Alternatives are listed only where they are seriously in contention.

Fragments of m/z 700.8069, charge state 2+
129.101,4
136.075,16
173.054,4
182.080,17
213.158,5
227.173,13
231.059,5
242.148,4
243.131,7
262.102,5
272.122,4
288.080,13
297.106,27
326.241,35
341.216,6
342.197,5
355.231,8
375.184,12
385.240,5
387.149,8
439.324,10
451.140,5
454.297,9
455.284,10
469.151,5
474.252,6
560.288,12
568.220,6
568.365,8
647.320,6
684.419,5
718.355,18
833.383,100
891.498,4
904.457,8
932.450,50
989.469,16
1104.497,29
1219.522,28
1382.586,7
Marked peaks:
136.08: Y immonium
173.05: int. GD
182.08: y1
231.06: int. DD
272.12: int. DVG
288.08: int. GDD
297.11: y2
387.15: int. DVGD
451.14: y4-H2O
469.15: y4
560.29: b6
568.22: y5
647.32: b7
718.36: b8
833.38: b9
904.46: a10
932.45: b10
989.47: b11
1104.50: b12
1219.52: b13
Proposed peptide: GGARAFSADVGDDY, probability 0.99
Calculated monoisotopic mass: 1399.6004 Da
Precursor mass error: -0.8 ppm
Explained intensity: 69%
Bonds covered: 8 of 13
Organism: Caenorhabditis elegans
Residues whose order the peaks leave open: G1-F6

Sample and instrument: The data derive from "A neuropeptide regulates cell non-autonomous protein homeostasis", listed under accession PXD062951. The biological material was derived from Caenorhabditis elegans. The study asks how activating the endoplasmic reticulum unfolded protein response in glia signals to peripheral tissues in C. elegans, and which neuropeptides are involved. Endogenous neuropeptides were profiled in day 2 adult worms from different strains, with ten replicates per strain, alongside genetic screens that pointed to FLP-17. Experimental condition: material: whole worms (adult hermaphrodites); time: day 2 of adulthood; medium: liquid culture with E. coli OP50; extract: methanol/water/acetic acid peptide extract, delipidated, size-excluded, C18 desalted. Keep in mind that nobody digested this sample with a protease before measuring it. Tandem mass spectra were obtained on Q Exactive.